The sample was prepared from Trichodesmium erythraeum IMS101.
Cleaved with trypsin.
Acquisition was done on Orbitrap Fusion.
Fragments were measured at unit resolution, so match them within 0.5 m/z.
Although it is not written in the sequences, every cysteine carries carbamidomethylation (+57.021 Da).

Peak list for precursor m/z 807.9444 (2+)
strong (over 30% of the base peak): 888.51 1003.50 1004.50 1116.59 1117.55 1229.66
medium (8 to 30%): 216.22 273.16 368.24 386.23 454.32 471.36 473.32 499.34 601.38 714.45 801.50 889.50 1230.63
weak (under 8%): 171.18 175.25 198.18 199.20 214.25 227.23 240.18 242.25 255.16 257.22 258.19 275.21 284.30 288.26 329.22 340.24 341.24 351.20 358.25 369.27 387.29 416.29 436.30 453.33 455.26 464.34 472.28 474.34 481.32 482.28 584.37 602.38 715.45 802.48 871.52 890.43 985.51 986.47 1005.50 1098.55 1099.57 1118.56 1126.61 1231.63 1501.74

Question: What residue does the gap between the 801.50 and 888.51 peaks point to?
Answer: The gap comes to 87.01. The residue that fits is serine (S), residue mass 87.03.

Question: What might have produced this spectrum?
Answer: {"IGSQIIDSSLQGQLR": 0.99}

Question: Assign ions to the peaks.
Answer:
175.25 y1
288.26 y2
416.29 y3
473.32 y4
601.38 y5
714.45 y6
801.50 y7
888.51 y8
1003.50 y9
1116.59 y10
1229.66 y11
1501.74 y14
171.18 b2
258.19 b3
386.23 b4
499.34 b5
871.52 y8-17
985.51 y9-18
986.47 y9-17
1098.55 y10-18
240.18 b3-18
368.24 b4-18
481.32 b5-18
358.25 a4
471.36 a5
387.29 b4 isotope
474.34 y4 isotope
602.38 y5 isotope
715.45 y6 isotope
802.48 y7 isotope
889.50 y8 isotope
1004.50 y9 isotope
1117.55 y10 isotope
1230.63 y11 isotope

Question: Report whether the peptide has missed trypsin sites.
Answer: No.

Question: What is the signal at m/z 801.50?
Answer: The ion observed at m/z 801.50 is y7. It represents the last 7 residues (SLQGQLR), charge 1+.

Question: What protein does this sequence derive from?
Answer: ATP synthase subunit delta (atpH, Q112Z5), residues 159 to 173.

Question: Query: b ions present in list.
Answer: b2, b3, b4 and b5.